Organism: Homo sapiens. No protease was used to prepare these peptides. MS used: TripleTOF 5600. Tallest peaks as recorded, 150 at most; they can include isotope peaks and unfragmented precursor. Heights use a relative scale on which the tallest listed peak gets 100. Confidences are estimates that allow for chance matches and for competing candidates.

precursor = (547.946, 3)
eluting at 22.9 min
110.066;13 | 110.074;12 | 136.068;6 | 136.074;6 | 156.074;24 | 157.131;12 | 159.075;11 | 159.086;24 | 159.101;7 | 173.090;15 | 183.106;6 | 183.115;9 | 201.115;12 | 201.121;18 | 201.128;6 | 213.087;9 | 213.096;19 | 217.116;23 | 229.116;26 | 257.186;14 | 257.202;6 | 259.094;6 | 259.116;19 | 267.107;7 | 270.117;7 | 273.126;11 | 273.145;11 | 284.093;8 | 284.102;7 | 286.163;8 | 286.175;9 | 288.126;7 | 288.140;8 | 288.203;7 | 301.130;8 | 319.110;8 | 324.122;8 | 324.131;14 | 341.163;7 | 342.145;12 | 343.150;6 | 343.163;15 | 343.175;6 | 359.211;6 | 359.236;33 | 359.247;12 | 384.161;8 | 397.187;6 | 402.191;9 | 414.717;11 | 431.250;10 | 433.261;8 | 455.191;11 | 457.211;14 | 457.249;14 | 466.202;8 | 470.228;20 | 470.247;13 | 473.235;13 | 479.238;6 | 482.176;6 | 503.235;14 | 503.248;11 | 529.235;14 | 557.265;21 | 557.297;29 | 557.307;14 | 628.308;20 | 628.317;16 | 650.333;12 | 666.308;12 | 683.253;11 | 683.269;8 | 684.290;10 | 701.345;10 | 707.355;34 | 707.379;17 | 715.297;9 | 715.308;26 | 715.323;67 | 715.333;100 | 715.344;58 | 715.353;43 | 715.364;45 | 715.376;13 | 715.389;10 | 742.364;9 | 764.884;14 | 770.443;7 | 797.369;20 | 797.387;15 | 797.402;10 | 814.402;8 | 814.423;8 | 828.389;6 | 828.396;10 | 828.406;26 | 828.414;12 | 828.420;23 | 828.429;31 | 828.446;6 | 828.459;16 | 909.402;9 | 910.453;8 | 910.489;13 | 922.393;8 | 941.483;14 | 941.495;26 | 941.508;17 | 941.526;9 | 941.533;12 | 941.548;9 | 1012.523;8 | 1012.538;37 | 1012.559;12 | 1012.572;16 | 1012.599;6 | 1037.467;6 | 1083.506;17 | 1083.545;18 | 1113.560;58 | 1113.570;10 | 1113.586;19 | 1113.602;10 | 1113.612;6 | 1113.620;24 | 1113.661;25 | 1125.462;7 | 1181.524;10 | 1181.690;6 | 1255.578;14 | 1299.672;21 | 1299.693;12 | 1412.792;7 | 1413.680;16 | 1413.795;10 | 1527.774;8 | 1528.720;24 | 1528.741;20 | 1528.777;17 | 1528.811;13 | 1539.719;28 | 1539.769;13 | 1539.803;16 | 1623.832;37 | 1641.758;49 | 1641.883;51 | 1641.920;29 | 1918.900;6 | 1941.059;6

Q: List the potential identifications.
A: {"LDNWTALISASKEGH": "confident"}

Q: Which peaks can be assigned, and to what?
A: 110.074 = imm H | 156.074 = y1 | 201.121 = a2 | 213.096 = y2 | 229.116 = b2 | 286.175 = internal-TAL | 324.131 = y3-H2O | 342.145 = y3 | 343.163 = b3 | 402.191 = internal-SKEG | 414.717 = y8++ | 470.228 = y4 | 529.235 = b4 | 557.265 = y5 | 557.297 = y11++ | 628.308 = y6 | 650.333 = y12++ | 684.290 = b6-NH3 | 701.345 = b6 | 707.355 = y13++ | 715.333 = y7 | 715.364 = b13++ | 764.884 = y14++ | 797.387 = b7-NH3 | 814.402 = b7 | 828.420 = y8 | 910.489 = b8-NH3 | 941.508 = y9 | 1012.538 = y10 | 1113.586 = y11 | 1299.672 = y12 | 1413.680 = y13 | 1528.741 = y14

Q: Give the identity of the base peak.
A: That peak, m/z 715.333, is y7: the last 7 residues (SASKEGH), charge 1+.

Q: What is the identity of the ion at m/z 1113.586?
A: The identity of the m/z 1113.586 peak is y11: the last 11 residues (TALISASKEGH), charge 1+.

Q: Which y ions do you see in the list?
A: y1, y2, y3, y4, y5, y6, y7, y8, y9, y10, y11, y12, y13 and y14.

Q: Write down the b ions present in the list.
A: b2, b3, b4, b6, b7 and b13.